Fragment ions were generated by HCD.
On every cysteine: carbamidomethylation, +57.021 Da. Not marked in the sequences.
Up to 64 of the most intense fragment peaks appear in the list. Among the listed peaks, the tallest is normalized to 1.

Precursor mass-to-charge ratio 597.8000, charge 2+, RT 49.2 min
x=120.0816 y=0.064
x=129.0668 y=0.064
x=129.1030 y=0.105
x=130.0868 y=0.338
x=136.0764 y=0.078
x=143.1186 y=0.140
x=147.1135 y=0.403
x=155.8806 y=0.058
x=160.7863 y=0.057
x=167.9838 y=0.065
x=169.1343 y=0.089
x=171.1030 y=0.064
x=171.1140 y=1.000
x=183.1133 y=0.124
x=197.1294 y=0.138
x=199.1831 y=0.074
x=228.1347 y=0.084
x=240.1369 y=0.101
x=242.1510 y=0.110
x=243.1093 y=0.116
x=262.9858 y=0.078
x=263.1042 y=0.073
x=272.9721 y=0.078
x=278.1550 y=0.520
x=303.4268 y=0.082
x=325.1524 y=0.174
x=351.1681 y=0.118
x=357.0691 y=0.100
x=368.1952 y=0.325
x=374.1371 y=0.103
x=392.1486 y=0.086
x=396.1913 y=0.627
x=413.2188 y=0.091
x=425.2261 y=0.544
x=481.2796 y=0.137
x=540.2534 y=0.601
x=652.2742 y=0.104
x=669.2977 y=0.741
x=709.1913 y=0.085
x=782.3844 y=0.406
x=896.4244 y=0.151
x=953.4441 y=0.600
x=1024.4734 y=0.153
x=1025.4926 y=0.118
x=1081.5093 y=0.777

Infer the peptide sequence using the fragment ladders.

The precursor ion (m/z 597.8000, charge 2+) has a neutral mass of 1193.585 Da.

y ladder, starting at 19.018 for water plus a proton, read from the C-terminus:
y1 147.1135: +128.0957 = K
y2 278.1550: +131.0415 = M
y3 425.2261: +147.0711 = F
y4 540.2534: +115.0273 = D
y5 669.2977: +129.0443 = E
y6 782.3844: +113.0867 = L/I
y7 896.4244: +114.0400 = N
y8 953.4441: +57.0197 = G
y9 1024.4734: +71.0293 = A
y10 1081.5093: +57.0359 = G
From the end of the y ladder to the whole peptide (MH+): 113.08 = L/I

From the N-terminus, the b series, with one proton (1.007) as its origin:
b2 171.1140: +170.1067 = a gap, perhaps A + V, or G + L/I
b3 242.1510: +71.0370 = A
b5 413.2188: +171.0678 = a gap, perhaps G + N

The spectrum matches LGAGNLEDFMK, whose calculated mass is 1193.575 Da. The ladders do not distinguish L from I.

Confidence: confident, 99%
Assignments:
147.11 → y1 +K
278.16 → y2 +M
425.23 → y3 +F
540.25 → y4 +D
669.30 → y5 +E
782.38 → y6 +L
896.42 → y7 +N
953.44 → y8 +G
1024.47 → y9 +A
1081.51 → y10 +G
171.11 → b2 +LG
242.15 → b3 +A
413.22 → b5 +GN
129.10 → y1-18
130.09 → y1-17
652.27 → y5-17
396.19 → b5-17
143.12 → a2
129.07 → int(GA)
228.13 → int(NL)
243.11 → int(AGN)
263.10 → int(DF)
374.14 → int(EDF-18)
392.15 → int(EDF)
120.08 → immonium F